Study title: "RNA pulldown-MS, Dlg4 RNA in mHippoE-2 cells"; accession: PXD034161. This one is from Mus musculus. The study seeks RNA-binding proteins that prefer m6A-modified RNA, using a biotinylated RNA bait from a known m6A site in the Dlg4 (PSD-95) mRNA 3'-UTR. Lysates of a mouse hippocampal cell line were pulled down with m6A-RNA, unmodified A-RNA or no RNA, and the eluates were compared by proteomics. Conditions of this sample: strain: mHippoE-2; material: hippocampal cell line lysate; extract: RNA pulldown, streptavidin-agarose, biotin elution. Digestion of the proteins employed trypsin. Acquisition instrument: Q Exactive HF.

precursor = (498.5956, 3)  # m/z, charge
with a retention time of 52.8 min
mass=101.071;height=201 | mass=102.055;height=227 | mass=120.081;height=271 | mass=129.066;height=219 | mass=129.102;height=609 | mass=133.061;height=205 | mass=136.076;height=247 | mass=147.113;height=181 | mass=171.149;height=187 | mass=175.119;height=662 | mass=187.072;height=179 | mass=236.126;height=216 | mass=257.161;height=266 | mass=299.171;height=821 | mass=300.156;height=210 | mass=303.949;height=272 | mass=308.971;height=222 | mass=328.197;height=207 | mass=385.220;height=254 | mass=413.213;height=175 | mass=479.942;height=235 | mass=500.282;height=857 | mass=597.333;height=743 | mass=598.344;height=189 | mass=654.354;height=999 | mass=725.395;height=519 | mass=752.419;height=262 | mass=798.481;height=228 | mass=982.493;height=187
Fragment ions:
101.071: a2
102.055: immonium E
129.066: b2
175.119: y1
187.072: internal GE
299.171: y5++
385.220: y3-H2O
413.213: b6
500.282: y4
597.333: y5
654.354: y6
725.395: y7
982.493: y10
Peptide candidates:
1. AGGVAGVAGEAGPPLDR: secure
Modified residues: none | Chemical formula: C63H104N20O22 | Error: +1.0 ppm | Intensity explained: 60% | Bond coverage: 8 of 16 | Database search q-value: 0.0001 | Protein's organism: Mus musculus | Observed mass: 1492.765 Da